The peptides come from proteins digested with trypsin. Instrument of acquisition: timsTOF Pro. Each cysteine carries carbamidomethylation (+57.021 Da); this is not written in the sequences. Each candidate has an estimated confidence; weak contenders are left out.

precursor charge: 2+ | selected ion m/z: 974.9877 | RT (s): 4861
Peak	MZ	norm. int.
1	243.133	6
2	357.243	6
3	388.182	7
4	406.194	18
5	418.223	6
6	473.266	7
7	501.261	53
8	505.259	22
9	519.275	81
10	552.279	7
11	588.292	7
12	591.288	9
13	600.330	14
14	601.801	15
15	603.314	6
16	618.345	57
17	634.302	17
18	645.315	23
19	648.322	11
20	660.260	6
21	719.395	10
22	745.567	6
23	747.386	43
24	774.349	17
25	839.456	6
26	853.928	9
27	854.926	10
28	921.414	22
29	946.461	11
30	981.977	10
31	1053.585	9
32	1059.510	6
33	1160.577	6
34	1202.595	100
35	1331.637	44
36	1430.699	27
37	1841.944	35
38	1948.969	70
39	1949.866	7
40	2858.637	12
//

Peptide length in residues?
Its length is 17 residues.

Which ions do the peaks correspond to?
501.261 y4; 588.292 y5 +S; 645.315 y6 +G; 774.349 y7 +E; 1202.595 y11; 601.801 y11 2+; 1331.637 y12 +E; 1430.699 y13 +V; 853.928 y15 2+ +YL; 243.133 b2 +EI; 406.194 b3 +Y; 519.275 b4 +L; 618.345 b5 +V; 747.386 b6 +E; 388.182 b3-H2O; 600.330 b5-H2O; 719.395 a6; 1948.969 precursor; 505.259 internal-YLVE

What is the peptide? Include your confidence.
EIYLVEPLAFEGSPEQK (0.99)

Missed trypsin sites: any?
Count: 0.

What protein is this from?
Beta-hexosaminidase subunit alpha (HEXA, Q0V8R6), residues 433 to 449.

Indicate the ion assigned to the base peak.
The ion y11 accounts for m/z 1202.595: the last 11 residues (PLAFEGSPEQK), charge 1+.

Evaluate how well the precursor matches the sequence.
The theoretical m/z is 974.9988, which gives an error of -11.3 ppm.